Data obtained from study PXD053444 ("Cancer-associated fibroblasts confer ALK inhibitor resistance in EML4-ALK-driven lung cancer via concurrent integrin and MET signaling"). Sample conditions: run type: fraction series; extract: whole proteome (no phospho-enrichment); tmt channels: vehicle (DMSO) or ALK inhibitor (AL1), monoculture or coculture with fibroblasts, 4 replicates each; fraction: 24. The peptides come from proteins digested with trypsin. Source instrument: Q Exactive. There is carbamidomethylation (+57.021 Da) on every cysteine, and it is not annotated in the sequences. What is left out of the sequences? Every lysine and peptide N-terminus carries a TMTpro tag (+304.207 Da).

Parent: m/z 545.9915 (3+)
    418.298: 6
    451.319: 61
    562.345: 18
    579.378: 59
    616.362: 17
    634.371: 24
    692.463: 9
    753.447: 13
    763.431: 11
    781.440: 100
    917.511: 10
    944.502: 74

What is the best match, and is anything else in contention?
LESFYIQK 99%

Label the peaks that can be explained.
418.298,b(1)
451.319,y(1)
562.345,y(2)-NH3
579.378,y(2)
616.362,b(3)-H2O
634.371,b(3)
692.463,y(3)
753.447,a(4)
763.431,b(4)-H2O
781.440,b(4)
944.502,b(5)

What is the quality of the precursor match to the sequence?
The computed m/z is 545.9916; the error is therefore -0.1 ppm.

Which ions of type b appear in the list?
b1, b3, b4 and b5.

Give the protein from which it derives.
Beta-hexosaminidase subunit beta (HEXB, P07686), residues 383 to 390.

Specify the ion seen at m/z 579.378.
The peak at m/z 579.378 comes from y(2), that is, the last 2 residues (QK), charge 1+.